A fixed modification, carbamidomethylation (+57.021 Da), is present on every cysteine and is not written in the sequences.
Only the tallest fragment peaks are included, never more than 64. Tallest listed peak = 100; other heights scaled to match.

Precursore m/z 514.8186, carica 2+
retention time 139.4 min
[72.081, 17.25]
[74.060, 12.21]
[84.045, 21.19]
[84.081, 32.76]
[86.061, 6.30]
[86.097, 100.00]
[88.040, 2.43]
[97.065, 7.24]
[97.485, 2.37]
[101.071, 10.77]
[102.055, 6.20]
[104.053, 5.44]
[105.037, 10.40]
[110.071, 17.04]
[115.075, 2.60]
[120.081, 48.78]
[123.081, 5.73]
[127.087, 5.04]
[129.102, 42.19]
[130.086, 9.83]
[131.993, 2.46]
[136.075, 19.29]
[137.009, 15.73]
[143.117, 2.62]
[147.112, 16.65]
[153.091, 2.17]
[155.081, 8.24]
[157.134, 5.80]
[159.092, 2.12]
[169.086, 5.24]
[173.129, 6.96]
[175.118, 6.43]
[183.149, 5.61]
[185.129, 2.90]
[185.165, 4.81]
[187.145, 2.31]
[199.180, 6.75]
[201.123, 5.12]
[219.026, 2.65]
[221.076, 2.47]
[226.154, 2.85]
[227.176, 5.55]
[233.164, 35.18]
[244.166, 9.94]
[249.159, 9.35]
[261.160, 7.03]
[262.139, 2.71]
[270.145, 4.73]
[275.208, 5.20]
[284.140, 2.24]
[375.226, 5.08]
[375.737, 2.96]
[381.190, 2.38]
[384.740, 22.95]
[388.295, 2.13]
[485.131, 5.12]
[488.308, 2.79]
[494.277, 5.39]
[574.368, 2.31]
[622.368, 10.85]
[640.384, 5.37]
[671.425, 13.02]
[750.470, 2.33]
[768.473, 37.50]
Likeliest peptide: FLPPWLKK
P(correct): 0.75
Alternative assignments: FIPPWLKK 0.25
The sequence fits with Ile and with Leu.
Precursor neutral mass: 1027.623 Da
Fragment matches for the leading candidate: 86.10 -> L/I immonium; 120.08 -> F immonium; 129.10 -> y1-H2O; 768.47 -> y6; 233.16 -> a2; 84.08 -> K-NH3 immonium; 384.74 -> y6++; 147.11 -> y1; 671.43 -> y5; 622.37 -> int. PPWLK; 130.09 -> y1-NH3; 261.16 -> b2; 494.28 -> int. LPPW; 275.21 -> y2; 381.19 -> int. PPW; 574.37 -> y4; 284.14 -> int. PW; 388.30 -> y3; 159.09 -> W immonium

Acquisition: Organisms in this study: Macaca mulatta and Rattus norvegicus. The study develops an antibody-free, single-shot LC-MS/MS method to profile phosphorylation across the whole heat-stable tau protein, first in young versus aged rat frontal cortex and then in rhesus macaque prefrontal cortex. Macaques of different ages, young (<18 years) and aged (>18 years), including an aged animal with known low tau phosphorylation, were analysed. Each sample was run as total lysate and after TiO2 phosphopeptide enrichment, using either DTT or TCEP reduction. Conditions of this sample: material: dorsolateral prefrontal cortex; time: 19.5 years of age; age group: aged, low tau phosphorylation; extract: heat-stable fraction, total lysate (unenriched). Protein digestion was performed with trypsin. These spectra were measured on Q Exactive.